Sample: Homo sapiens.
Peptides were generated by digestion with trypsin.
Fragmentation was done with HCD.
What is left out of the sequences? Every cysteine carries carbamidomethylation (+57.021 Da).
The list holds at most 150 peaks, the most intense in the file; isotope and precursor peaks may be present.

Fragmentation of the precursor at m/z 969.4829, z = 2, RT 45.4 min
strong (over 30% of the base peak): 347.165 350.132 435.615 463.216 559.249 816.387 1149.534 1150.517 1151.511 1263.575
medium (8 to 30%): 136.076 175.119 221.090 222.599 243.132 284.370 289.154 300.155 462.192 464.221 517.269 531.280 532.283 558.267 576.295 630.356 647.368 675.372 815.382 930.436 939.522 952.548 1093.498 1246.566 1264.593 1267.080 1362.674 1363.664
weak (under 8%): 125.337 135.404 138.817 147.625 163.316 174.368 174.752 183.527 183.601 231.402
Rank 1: YGELIVLGYNGSLPN(deam)GDR
Confidence in the match: secure, 99%
Other candidates: none
Modified residues: deamidation on N15 | Monoisotopic mass: 1936.9531 Da | Protein: E3 ubiquitin-protein ligase pellino homolog 1 (PELI1, Q96FA3) | Measured neutral mass: 1936.951 Da | Order taken from the database: Y1-G2, G11-L13, G16-D17
Labelled peaks: imm(Y) 136.076, y1 175.119, b2 221.090, internal EL 243.132, internal GEL 300.155, y3 347.165, b3 350.132, y4 462.192, b4 463.216, b4 iso1 464.221, y5 559.249, b5 576.295, b6 675.372, y8 816.387, y9 930.436, y10 1093.498, y11 1150.517, y11 iso1 1151.511, y12-NH3 1246.566, y12 1263.575, y13 1362.674